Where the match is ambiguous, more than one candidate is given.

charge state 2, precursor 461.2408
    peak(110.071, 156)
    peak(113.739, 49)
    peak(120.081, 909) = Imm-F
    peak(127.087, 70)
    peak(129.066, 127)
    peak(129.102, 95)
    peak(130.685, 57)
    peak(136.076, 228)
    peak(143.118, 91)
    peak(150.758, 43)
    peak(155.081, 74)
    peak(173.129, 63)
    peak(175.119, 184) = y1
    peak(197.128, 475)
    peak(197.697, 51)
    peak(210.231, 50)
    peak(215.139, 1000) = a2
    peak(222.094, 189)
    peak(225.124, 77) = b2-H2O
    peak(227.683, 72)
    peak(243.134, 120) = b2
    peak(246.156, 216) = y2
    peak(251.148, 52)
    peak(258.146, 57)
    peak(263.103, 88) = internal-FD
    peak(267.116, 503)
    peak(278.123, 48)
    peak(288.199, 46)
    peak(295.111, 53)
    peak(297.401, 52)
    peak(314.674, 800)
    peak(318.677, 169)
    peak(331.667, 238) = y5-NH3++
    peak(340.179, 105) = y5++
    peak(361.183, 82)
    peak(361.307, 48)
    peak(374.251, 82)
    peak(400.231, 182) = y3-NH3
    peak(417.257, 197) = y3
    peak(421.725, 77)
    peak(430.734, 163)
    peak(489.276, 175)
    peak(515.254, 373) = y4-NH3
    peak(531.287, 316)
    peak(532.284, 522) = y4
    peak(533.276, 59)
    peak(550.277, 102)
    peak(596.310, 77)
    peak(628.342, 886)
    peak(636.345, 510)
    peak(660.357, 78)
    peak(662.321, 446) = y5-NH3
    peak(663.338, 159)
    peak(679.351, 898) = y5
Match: EIFDK(carb)AR (confidence 0.90)
Modified residues: carbamylation on K5 | Theoretical neutral mass: 920.4716 Da | Precursor error: -4.9 ppm | Bonds covered: 5 of 6 | From protein: Transitional endoplasmic reticulum ATPase (VCP, P55072) | Taxon: Homo sapiens | Measured neutral mass: 920.467 Da | Order not shown by the fragments: E1-I2

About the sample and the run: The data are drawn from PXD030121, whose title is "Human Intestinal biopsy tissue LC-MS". The sample originates from Homo sapiens. Conditions of this sample: material: colon biopsy tissue; clinical group: severe ulcerative colitis; treatment: none (no infliximab history). Proteolysis was carried out with trypsin. The instrument was Orbitrap Exploris 480, and the fragmentation method was HCD.